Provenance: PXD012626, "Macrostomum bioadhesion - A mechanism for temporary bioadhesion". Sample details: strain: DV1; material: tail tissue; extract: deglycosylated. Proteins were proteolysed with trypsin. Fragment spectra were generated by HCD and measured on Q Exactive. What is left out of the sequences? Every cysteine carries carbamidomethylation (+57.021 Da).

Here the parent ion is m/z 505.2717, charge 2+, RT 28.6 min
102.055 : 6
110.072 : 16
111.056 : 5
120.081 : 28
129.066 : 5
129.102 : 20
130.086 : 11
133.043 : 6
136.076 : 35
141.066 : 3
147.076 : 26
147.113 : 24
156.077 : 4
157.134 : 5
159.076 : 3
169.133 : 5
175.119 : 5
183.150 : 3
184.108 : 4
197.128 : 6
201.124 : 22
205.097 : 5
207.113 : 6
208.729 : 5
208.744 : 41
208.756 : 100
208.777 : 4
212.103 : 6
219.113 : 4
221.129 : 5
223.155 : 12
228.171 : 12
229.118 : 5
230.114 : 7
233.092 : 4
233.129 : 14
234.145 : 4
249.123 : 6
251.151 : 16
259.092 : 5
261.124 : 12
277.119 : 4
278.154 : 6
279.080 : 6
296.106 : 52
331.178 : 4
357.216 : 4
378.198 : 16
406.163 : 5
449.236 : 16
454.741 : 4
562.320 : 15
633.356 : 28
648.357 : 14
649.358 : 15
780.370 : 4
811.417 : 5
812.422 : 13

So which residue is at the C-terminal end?
Lysine, K.

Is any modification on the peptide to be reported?
The answer is no.

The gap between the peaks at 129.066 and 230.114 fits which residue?
The step is 101.048; threonine (T) has residue mass 101.048 and matches it.

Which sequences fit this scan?
AGTFAIAGSSK - 0.99

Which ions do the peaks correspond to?
111.056,b2-H2O
120.081,F immonium
129.066,b2
129.102,y1-H2O
130.086,y1-NH3
147.113,y1
212.103,b3-H2O
230.114,b3
234.145,y2
378.198,y4
449.236,y5
562.320,y6
633.356,y7